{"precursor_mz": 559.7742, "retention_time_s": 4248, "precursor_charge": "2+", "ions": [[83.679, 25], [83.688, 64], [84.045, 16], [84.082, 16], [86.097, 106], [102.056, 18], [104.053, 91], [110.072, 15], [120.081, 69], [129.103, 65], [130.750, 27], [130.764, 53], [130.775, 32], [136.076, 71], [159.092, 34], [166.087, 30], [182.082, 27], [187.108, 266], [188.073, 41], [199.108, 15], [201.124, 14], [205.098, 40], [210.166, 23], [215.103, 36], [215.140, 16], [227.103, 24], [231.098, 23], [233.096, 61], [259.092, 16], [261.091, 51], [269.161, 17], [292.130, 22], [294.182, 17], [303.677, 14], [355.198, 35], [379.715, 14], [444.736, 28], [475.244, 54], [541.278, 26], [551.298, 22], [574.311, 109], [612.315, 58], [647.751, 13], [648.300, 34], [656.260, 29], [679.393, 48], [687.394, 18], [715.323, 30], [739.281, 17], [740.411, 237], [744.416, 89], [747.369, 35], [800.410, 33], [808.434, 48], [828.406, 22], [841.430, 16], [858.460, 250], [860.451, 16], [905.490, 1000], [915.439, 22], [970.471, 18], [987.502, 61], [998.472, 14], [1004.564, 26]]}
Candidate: MENGIVRNW
Chance of being right: 0.99
Mods: none | Chemical formula: C48H75N15O14S | Theoretical neutral mass: 1117.5339 Da | Bonds covered: 8 of 8 | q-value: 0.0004 | Protein match: Actin-related protein 2 (ACTR2, P61160) | Observed mass: 1117.534 Da | Order taken from the database: none
Identified fragments: 84.05 [E-H2O immonium], 86.10 [L/I immonium], 102.06 [E immonium], 104.05 [M immonium], 159.09 [W immonium], 205.10 [y_1], 233.10 [a_2], 261.09 [b_2], 475.24 [y_3], 574.31 [y_4], 687.39 [y_5], 744.42 [y_6], 800.41 [b_7], 841.43 [y_7-NH3], 858.46 [y_7], 970.47 [y_8-NH3], 987.50 [y_8]
Further peaks fit a co-eluting peptide: DVPEKWAKF, 2+, precursor 560.29. Ions: 166.09 [y_1], 215.10 [b_2], 294.18 [y_2], 551.30 [y_4], 679.39 [y_5], 808.43 [y_6], 905.49 [y_7], 1004.56 [y_8]

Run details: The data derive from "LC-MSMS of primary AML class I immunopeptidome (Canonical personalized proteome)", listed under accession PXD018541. The analysed material came from Homo sapiens. Recorded for this sample: material: xenograft tumor from NSG mouse; clinical group: acute myeloid leukemia; extract: MHC class I peptides. The spectra come from peptides that were not subjected to protease digestion. The peptides were measured on Q Exactive HF.